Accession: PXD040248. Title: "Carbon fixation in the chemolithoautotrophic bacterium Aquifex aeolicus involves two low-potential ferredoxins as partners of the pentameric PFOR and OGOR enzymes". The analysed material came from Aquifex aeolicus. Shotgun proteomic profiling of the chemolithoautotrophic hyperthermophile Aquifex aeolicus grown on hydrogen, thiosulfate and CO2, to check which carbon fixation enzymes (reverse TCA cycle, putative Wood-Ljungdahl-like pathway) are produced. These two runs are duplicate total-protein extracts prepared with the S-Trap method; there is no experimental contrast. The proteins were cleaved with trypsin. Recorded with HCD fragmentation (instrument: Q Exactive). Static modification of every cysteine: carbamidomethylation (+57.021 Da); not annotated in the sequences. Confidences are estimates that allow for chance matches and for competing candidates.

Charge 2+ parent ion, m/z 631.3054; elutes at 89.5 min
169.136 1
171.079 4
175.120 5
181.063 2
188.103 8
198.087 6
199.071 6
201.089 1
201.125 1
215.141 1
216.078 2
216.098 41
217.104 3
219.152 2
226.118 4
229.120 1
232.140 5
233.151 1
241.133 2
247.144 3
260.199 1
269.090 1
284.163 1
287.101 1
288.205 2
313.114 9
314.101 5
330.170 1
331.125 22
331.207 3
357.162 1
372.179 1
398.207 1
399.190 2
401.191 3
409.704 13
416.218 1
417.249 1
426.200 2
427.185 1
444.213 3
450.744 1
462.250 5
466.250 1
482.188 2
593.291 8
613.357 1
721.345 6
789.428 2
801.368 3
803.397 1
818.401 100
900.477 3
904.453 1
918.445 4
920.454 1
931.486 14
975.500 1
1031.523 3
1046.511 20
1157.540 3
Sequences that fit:
#1 NTDLPQMMVGR, 99%
Theoretical neutral mass: 1260.5955 Da
Intensity explained: 83%
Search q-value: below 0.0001
Protein match: O-methyltransferase (omt, O67476)
Order not shown by the fragments: N1-T2
Peak labels: 175.120 = y1 | 188.103 = a2 | 198.087 = b2-H2O | 199.071 = b2-NH3 | 201.125 = int(DL-CO) | 216.098 = b2 | 226.118 = int(PQ) | 229.120 = int(DL) | 232.140 = y2 | 313.114 = b3-H2O | 314.101 = b3-NH3 | 331.125 = b3 | 331.207 = y3 | 357.162 = int(PQM) | 401.191 = y7-NH3++ | 409.704 = y7++ | 426.200 = b4-H2O | 427.185 = b4-NH3 | 444.213 = b4 | 462.250 = y4 | 466.250 = y8++ | 593.291 = y5 | 721.345 = y6 | 801.368 = y7-NH3 | 818.401 = y7 | 931.486 = y8 | 1046.511 = y9